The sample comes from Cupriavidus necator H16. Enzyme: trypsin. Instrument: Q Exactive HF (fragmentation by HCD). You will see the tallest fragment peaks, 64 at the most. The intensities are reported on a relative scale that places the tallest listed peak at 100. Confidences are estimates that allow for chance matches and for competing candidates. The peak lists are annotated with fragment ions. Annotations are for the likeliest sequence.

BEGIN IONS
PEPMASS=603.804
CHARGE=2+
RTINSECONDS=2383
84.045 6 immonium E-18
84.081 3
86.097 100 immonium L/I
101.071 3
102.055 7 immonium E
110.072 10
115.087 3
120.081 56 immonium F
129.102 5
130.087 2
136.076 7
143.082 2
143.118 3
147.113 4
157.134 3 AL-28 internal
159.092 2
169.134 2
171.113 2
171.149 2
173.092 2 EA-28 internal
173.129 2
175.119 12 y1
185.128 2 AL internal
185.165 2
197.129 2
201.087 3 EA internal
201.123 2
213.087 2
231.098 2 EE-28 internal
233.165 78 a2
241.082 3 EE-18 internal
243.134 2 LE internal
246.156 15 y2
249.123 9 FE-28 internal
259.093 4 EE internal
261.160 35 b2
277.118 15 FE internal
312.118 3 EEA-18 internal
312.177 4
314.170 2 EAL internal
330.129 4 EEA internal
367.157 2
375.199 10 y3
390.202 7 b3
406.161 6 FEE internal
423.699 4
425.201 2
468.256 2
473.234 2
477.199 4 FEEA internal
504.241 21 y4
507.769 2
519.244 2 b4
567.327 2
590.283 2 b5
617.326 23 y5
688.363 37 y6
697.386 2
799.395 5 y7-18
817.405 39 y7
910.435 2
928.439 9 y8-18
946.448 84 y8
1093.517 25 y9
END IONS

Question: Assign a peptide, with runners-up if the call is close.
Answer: IFEEALEEAR
Estimated probability: 0.99
Other contenders: none

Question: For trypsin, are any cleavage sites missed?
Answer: No missed cleavages.

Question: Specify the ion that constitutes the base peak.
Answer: Peak at m/z 86.097, assigned immonium L/I: the immonium ion of leucine or isoleucine.

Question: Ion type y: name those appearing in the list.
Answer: y1, y2, y3, y4, y5, y6, y7, y8 and y9.

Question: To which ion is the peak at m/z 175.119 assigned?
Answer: The peak at m/z 175.119 is the ion y1, which here means the last residue (R), charge 1+.